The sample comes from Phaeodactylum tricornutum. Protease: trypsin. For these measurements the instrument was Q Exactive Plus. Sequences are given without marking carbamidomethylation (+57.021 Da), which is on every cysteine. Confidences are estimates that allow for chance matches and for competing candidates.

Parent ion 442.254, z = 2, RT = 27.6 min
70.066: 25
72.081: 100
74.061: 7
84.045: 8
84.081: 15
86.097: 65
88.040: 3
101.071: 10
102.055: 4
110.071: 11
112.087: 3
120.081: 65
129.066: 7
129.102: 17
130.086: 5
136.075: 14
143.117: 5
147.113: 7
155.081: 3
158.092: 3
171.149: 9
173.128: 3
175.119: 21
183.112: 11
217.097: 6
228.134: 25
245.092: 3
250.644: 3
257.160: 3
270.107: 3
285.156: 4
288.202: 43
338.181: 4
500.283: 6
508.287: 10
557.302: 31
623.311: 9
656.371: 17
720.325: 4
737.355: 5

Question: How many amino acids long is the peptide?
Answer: Number of residues: 9.

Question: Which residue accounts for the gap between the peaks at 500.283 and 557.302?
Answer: The observed gap, 57.019, agrees with the residue mass of glycine (G), 57.021.

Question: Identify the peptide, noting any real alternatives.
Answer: {"GAVVGPDLR": "99%"}

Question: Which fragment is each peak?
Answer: 70.066 is P immonium, 72.081 is V immonium, 86.097 is L/I immonium, 88.040 is D immonium, 101.071 is a2, 112.087 is R-NH3 immonium, 129.066 is b2, 155.081 is internal GP, 158.092 is y1-NH3, 175.119 is y1, 228.134 is b3, 250.644 is y4²⁺, 270.107 is internal GPD, 288.202 is y2, 500.283 is y4, 557.302 is y5, 656.371 is y6

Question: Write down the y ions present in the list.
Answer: y1, y2, y4, y5 and y6.